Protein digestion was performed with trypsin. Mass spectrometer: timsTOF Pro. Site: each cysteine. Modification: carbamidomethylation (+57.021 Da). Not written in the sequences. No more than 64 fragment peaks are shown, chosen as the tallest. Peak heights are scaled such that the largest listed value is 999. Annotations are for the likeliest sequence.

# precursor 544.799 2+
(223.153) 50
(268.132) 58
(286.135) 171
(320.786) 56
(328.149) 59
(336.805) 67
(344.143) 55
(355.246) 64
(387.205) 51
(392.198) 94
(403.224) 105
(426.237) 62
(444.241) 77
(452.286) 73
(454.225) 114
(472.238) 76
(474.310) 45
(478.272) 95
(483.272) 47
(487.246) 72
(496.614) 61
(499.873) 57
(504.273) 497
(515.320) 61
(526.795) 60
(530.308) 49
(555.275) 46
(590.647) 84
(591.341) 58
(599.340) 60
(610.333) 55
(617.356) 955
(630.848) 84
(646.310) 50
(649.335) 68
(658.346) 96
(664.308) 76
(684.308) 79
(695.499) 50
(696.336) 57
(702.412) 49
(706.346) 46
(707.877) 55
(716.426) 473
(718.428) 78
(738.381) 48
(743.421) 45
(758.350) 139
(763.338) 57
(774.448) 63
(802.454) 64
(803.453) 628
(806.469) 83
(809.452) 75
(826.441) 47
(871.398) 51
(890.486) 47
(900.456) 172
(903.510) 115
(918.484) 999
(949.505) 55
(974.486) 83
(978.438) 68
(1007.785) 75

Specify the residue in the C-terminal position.
Arginine, R.

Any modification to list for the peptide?
Nope.

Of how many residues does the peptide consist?
Residue count: 10.

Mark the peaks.
y3 403.224, y4 504.273, y5 617.356, y6 716.426, y7 803.453, y8 918.484, b3 286.135, b5 472.238, y4-NH3 487.246, y5-H2O 599.340, y8-H2O 900.456, b3-H2O 268.132, b5-H2O 454.225, a5 444.241

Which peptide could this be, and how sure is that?
GIDSVLTEVR
Estimated confidence: secure

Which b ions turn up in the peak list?
b3 and b5.

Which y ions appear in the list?
y3, y4, y5, y6, y7 and y8.